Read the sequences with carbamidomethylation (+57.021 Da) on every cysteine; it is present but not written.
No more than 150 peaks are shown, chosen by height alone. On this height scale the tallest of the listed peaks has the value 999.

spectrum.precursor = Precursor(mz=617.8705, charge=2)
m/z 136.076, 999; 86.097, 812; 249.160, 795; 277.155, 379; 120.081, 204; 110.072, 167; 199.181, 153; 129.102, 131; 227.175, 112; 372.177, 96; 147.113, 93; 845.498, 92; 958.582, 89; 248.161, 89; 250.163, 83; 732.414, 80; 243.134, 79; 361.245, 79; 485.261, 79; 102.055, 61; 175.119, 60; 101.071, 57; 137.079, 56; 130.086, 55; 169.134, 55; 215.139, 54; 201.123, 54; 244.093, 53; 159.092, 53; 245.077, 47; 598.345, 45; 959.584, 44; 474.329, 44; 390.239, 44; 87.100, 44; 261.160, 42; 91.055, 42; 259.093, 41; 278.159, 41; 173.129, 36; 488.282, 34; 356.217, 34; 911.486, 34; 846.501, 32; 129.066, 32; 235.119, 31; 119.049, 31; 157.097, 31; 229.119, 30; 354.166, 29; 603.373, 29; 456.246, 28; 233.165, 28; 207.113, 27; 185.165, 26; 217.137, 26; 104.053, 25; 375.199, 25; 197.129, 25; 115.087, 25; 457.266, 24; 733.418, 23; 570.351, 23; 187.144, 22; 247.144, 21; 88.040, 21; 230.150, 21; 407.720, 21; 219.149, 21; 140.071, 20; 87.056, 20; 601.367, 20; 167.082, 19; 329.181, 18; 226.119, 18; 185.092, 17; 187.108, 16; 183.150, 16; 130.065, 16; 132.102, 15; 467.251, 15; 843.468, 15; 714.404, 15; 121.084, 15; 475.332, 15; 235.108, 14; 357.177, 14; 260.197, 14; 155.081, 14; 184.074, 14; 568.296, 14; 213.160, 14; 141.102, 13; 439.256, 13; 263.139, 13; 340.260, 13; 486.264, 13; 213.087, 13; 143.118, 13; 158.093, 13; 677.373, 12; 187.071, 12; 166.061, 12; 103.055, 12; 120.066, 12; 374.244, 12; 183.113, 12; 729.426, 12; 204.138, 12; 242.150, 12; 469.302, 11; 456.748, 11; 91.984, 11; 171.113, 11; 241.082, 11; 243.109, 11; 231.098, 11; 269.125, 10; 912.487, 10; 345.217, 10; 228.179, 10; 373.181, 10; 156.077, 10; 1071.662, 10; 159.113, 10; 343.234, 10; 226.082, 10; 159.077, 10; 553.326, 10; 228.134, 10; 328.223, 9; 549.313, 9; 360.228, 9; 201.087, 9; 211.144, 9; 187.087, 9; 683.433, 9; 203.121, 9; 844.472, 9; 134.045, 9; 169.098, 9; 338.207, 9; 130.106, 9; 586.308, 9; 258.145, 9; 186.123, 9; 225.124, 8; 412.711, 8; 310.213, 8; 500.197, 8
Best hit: YLLLEELLTK (prob. 50%); or YILLEELLTK (prob. 50%)
Mass alone cannot separate the I and L versions.
Measured neutral mass: 1233.726 Da
Ions assigned (first sequence): 147.11 [y1 +K], 248.16 [y2 +T], 361.25 [y3 +L], 474.33 [y4 +L], 603.37 [y5 +E], 732.41 [y6 +E], 845.50 [y7 +L], 958.58 [y8 +L], 1071.66 [y9 +L], 277.16 [b2 +YL], 390.24 [b3 +L], 129.10 [y1-H2O], 130.09 [y1-NH3], 230.15 [y2-H2O], 343.23 [y3-H2O], 714.40 [y6-H2O], 249.16 [a2], 187.14 [int(LT-CO)], 197.13 [int(LT-H2O)], 199.18 [int(LL-CO)], 215.14 [int(LT)], 225.12 [int(LE-H2O)], 227.18 [int(LL)], 231.10 [int(EE-CO)], 241.08 [int(EE-H2O)], 243.13 [int(LE)], 259.09 [int(EE)], 310.21 [int(LLT-H2O)], 328.22 [int(LLT)], 338.21 [int(LLE-H2O)], 340.26 [int(LLL)], 354.17 [int(LEE-H2O)], 356.22 [int(LLE)], 372.18 [int(LEE)], 457.27 [int(ELLT)], 469.30 [int(LLLE)], 485.26 [int(LLEE)], 86.10 [immonium L/I], 102.06 [immonium E], 136.08 [immonium Y], 87.10 [immonium L/I 13C], 130.11 [y1-H2O 13C], 137.08 [immonium Y 13C], 228.18 [int(LL) 13C], 250.16 [a2 13C], 278.16 [b2 13C], 373.18 [int(LEE) 13C], 475.33 [y4 13C], 486.26 [int(LLEE) 13C], 733.42 [y6 13C], 846.50 [y7 13C], 959.58 [y8 13C]

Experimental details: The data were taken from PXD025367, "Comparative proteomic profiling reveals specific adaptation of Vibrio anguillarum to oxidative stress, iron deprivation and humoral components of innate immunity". Experimental condition: organism: Vibrio anguillarum. Digested with trypsin. The mass spectrometer used was Q Exactive, with HCD as the fragmentation method.